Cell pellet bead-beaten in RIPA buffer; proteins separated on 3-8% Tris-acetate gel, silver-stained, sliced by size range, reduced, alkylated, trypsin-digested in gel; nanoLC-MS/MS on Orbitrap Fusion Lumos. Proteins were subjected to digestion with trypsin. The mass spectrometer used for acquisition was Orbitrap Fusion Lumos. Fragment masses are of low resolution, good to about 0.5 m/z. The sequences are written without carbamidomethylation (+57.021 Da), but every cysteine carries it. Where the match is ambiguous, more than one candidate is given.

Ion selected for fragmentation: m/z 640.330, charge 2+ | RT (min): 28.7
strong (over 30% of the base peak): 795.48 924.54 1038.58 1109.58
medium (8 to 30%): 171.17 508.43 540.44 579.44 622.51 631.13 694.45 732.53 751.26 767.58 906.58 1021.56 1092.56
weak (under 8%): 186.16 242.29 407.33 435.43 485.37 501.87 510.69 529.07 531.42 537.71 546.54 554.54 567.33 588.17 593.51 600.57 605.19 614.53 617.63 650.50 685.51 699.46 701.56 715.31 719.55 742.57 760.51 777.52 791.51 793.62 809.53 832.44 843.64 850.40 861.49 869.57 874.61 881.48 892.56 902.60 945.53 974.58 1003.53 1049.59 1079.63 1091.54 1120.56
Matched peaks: 407.33 is y3 +FIK; 508.43 is y4 +T; 579.44 is y5 +A; 694.45 is y6 +D; 795.48 is y7 +T; 924.54 is y8 +E; 1038.58 is y9 +N; 1109.58 is y10 +A; 171.17 is b2 +AV; 485.37 is b5 +ANE; 777.52 is y7-H2O; 906.58 is y8-H2O; 1021.56 is y9-NH3; 1091.54 is y10-H2O; 1092.56 is y10-NH3; 1003.53 is b10-NH3; 631.13 is parent-H2O++
Candidate: AVANETDATFIK
ID confidence: secure
Modified residues: none | Elemental formula: C56H90N14O20 | Theoretical neutral mass: 1278.6456 Da | Intensity explained: 56% | Backbone bonds with an ion: 8 of 11 | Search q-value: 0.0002 | Measured neutral mass: 1278.645 Da